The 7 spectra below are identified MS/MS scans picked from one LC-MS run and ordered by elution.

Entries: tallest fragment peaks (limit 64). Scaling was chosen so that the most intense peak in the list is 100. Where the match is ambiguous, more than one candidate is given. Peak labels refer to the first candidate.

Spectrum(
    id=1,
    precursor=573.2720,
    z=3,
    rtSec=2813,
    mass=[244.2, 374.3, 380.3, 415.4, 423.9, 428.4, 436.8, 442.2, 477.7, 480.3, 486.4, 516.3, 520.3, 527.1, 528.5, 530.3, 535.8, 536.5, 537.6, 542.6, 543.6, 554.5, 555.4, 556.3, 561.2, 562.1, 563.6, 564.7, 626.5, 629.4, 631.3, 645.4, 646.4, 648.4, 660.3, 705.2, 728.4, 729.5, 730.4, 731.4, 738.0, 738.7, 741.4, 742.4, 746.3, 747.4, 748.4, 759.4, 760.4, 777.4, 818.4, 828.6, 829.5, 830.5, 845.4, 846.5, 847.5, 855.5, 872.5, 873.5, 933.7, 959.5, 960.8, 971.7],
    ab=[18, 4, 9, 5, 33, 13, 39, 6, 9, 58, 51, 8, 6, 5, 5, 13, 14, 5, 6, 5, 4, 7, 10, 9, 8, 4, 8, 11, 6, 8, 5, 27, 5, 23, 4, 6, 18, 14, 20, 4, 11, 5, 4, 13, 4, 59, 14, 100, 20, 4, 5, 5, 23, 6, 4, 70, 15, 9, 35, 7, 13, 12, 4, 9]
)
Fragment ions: y2 at 244.2; y7++ at 380.3; y4 at 415.4; b8++ at 423.9; y8++ at 436.8; b9++ at 480.3; y9++ at 486.4; b10-H2O++ at 528.5; y5 at 530.3; y10++ at 535.8; b6-NH3 at 631.3; y6 at 645.4; y6 13C at 646.4; b6 at 648.4; y14++ at 728.4; b7-NH3 at 730.4; b7-NH3 13C at 731.4; b14++ at 738.0; y7-H2O at 741.4; y7-NH3 at 742.4; b7 at 747.4; b7 13C at 748.4; y7 at 759.4; y7 13C at 760.4; b8 at 846.5; b8 13C at 847.5; y8-NH3 at 855.5; y8 at 872.5; y8 13C at 873.5; b9 at 959.5; y9 at 971.7
Peptide: FDENAAVVINDDGNPK
How sure: 99%
Also possible: none found
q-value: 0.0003 | From protein: Large ribosomal subunit protein uL14 (rplN, A0A1M5ZT01)

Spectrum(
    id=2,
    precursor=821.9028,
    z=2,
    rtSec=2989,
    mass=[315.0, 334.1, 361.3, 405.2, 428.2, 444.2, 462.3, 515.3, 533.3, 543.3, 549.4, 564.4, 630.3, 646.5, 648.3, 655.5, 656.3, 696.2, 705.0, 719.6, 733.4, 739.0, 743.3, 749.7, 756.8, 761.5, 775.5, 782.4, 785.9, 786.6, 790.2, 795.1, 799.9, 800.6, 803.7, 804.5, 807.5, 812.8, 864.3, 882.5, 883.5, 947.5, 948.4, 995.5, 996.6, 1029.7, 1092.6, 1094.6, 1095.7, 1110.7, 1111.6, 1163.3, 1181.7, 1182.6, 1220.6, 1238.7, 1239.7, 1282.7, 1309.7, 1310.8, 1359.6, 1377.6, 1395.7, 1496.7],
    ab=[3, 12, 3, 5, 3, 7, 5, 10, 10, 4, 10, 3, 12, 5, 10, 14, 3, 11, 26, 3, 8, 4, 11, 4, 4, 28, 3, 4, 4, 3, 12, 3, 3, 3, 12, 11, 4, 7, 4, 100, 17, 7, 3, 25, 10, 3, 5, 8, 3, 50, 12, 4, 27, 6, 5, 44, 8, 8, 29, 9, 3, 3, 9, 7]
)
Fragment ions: b3 at 334.1; y3 at 361.3; b4 at 405.2; b6-H2O at 515.3; b6 at 533.3; y5 at 549.4; b7-H2O at 630.3; b7 at 648.3; y13++ at 655.5; y6 or y14-H2O++ at 696.2; y14++ at 705.0; a8 at 733.4; b8-H2O at 743.3; b8 at 761.5; b9-H2O at 800.6; y7-H2O at 807.5; y8-H2O at 864.3; y8 at 882.5; y8 13C at 883.5; b10 at 947.5; b10 13C at 948.4; y9 at 995.5; y9 13C at 996.6; y10-H2O at 1092.6; b11 at 1094.6; b11 13C at 1095.7; y10 at 1110.7; y10 13C at 1111.6; y11 or b12 at 1181.7; y12-H2O at 1220.6; y12 at 1238.7; y12 13C at 1239.7; b13 at 1282.7; y13 at 1309.7; y13 13C at 1310.8; b14-H2O at 1377.6; b14 at 1395.7; b15 at 1496.7
Peptide: SFVAGADIGEM[+15.9949]STLTK
How sure: 99%
Also possible: none found
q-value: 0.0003

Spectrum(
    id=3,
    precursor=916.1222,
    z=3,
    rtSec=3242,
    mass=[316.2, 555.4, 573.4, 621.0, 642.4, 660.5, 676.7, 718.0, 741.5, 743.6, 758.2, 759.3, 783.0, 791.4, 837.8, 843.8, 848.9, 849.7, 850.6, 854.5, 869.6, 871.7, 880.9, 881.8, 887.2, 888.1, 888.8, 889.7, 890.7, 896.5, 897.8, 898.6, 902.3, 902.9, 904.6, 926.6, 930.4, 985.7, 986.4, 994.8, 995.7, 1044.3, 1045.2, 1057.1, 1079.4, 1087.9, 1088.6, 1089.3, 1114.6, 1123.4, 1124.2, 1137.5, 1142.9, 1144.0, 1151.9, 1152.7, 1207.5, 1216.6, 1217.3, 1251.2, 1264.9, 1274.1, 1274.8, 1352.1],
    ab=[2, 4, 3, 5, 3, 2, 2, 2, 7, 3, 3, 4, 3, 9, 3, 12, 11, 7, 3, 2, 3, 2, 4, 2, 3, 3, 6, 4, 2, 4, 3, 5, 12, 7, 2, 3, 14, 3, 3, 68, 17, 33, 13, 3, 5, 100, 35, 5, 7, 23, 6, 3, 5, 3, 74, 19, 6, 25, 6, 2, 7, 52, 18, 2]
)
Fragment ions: b3 at 316.2; b8 at 759.3; y15++ at 791.4; y24-H2O+++ or y24-NH3+++ at 843.8; y16++ at 848.9; y8 at 869.6; b17-H2O++ or b17-NH3++ at 902.3; y9 at 926.6; y17++ or b18-H2O++ at 930.4; y18++ at 994.8; y19++ at 1044.3; y20++ or b21++ at 1087.9; y21++ at 1123.4; y22++ at 1151.9; y24++ at 1274.1
Peptide: SLDEGASVEYDVIQGEKGPQAVNVNK
How sure: 99%
Also possible: none found
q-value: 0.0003 | From protein: Cold shock protein (Beta-ribbon, CspA family) (SAMN02745229_03043, A0A1M6AVD0)

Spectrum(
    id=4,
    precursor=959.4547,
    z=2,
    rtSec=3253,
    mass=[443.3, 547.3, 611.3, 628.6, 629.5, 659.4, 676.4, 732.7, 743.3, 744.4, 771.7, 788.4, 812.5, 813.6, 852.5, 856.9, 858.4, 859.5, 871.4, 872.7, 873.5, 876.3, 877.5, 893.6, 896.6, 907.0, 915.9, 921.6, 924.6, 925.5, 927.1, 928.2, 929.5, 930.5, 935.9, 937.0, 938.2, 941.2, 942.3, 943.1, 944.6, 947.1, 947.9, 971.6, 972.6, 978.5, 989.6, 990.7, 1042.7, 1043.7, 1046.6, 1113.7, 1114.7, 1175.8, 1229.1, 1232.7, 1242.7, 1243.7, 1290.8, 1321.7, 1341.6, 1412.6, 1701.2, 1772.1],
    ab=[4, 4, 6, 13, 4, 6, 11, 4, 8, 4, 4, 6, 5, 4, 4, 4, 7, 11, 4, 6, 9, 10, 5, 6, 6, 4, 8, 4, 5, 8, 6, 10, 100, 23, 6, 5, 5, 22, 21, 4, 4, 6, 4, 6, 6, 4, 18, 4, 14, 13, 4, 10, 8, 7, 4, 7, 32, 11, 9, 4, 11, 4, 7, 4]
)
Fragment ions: y6 at 628.6; y6 13C at 629.5; b6-NH3 at 659.4; b6 at 676.4; y7 at 743.3; y7 13C at 744.4; b7-NH3 at 788.4; b8-H2O at 858.4; b8-NH3 at 859.5; y8 at 872.7; b8 at 876.3; y9 at 929.5; y9 13C at 930.5; b9-H2O at 971.6; b9-NH3 at 972.6; b9 at 989.6; b9 13C at 990.7; y10 at 1042.7; b10 at 1046.6; y11 at 1113.7; y11 13C at 1114.7; b11 at 1175.8; y12 at 1242.7; y12 13C at 1243.7; b12 at 1290.8; y13 at 1341.6
Peptide: M[+15.9949]LDSNVEAIGEDPEAIAK
How sure: 99%
Also possible: none found
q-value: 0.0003 | From protein: Putative aldouronate transport system substrate-binding protein (SAMN02745229_03502, A0A1M6DBY3)

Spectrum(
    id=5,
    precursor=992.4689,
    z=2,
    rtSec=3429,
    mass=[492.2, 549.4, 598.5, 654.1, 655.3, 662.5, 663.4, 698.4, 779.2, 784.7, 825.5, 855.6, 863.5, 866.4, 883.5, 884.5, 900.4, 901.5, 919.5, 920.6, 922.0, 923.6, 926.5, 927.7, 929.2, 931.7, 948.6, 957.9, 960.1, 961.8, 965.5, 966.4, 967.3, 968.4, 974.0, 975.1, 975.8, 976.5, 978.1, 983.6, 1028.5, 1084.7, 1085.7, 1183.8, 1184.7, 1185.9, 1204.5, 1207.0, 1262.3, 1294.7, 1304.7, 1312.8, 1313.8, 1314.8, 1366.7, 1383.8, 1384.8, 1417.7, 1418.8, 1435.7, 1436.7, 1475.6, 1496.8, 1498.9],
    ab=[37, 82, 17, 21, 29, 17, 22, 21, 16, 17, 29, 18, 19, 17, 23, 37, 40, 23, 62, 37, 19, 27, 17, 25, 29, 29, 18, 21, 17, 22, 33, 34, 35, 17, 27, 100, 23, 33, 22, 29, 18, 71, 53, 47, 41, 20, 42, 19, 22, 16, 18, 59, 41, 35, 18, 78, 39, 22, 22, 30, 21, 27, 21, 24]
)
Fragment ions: y4 at 492.2; y5 at 549.4; b7-NH3 at 655.3; y6 at 662.5; y7 at 825.5; b9-NH3 at 883.5; b9 at 900.4; b9 13C at 901.5; y8 at 926.5; y10 at 1084.7; y10 13C at 1085.7; y11 at 1183.8; y11 13C at 1184.7; y12-H2O or a13 at 1294.7; b13-H2O at 1304.7; y12 at 1312.8; y12 13C at 1313.8; y13-NH3 at 1366.7; y13 at 1383.8; y13 13C at 1384.8; b14-H2O at 1417.7; b14-H2O 13C at 1418.8; b14 at 1435.7; b14 13C at 1436.7; y14 at 1496.8
Peptide: NNGDSIAEVTGTYLGPTM[+15.9949]K
How sure: 99%
Also possible: none found
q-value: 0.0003 | From protein: Carbon starvation protein CstA (SAMN02745229_01550, A0A1M5YL85)

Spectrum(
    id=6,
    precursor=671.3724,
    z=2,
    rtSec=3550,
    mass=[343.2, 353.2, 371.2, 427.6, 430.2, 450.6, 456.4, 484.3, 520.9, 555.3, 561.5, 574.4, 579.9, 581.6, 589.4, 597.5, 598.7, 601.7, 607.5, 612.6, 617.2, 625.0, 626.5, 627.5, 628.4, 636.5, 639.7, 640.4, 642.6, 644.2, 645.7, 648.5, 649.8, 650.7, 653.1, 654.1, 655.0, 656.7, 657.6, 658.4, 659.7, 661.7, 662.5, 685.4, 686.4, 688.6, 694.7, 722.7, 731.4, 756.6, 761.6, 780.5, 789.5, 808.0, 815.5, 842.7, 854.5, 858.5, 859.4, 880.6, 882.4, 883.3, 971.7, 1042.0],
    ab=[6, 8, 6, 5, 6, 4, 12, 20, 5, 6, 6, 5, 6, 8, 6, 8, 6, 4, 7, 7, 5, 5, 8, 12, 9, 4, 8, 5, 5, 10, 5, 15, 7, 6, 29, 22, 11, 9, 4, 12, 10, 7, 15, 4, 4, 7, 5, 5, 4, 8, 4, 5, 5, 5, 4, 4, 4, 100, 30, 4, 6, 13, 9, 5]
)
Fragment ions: a4 at 343.2; b4-H2O at 353.2; b4 at 371.2; a5 at 456.4; b5 at 484.3; y5 at 561.5; b6 at 581.6; p-H2O++ at 662.5; y7 at 761.6; y8 at 858.5; y8 13C at 859.4; b9 at 880.6; y9 at 971.7
Peptide: AGLEIPEAVSSIR
How sure: 99%
Also possible: none found
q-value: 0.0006 | From protein: Threonine synthase (SAMN02745229_03734, A0A1M6EI46)

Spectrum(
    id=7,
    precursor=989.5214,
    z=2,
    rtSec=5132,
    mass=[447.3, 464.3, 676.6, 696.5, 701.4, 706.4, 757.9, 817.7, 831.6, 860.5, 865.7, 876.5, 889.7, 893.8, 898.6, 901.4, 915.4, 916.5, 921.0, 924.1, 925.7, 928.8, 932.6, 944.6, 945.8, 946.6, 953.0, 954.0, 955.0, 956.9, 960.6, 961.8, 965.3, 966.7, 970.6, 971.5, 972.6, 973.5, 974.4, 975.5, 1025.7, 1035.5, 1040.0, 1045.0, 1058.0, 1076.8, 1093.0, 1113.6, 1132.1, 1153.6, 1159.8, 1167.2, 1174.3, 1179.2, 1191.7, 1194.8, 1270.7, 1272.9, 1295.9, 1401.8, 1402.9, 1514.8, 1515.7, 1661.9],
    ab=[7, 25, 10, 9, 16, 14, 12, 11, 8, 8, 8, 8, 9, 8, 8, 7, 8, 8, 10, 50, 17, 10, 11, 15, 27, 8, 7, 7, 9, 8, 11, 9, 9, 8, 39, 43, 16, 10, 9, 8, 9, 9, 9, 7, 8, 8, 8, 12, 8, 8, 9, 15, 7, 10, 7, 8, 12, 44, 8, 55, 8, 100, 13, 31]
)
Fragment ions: y4-NH3 at 447.3; y4 at 464.3; b7-H2O at 696.5; b13++ at 701.4; y6 at 706.4; b15++ at 831.6; b9-H2O at 898.6; b17++ at 924.1; y17++ at 954.0; b12 at 1272.9; b13 at 1401.8; b13 13C at 1402.9; b14 at 1514.8; b14 13C at 1515.7; b15 at 1661.9
Peptide: AVVTLTEDSKDIEIFQGL
How sure: 99%
Also possible: none found
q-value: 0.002 | From protein: Large ribosomal subunit protein uL23 (rplW, A0A1M5ZRX1)

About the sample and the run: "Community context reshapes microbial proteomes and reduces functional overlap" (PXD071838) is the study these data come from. Seven gut bacterial species were grown in YCFA medium with wheat straw fiber or fructose as single cultures, pairwise cultures and four-member consortia to test how community partners reshape each species' proteome. Cell pellets and culture supernatants were profiled by GeLC-MS/MS or fractionated shotgun proteomics. For digestion, trypsin was used. Fragmentation mode: CID. Low-resolution MS/MS; allow 0.5 m/z on fragment masses.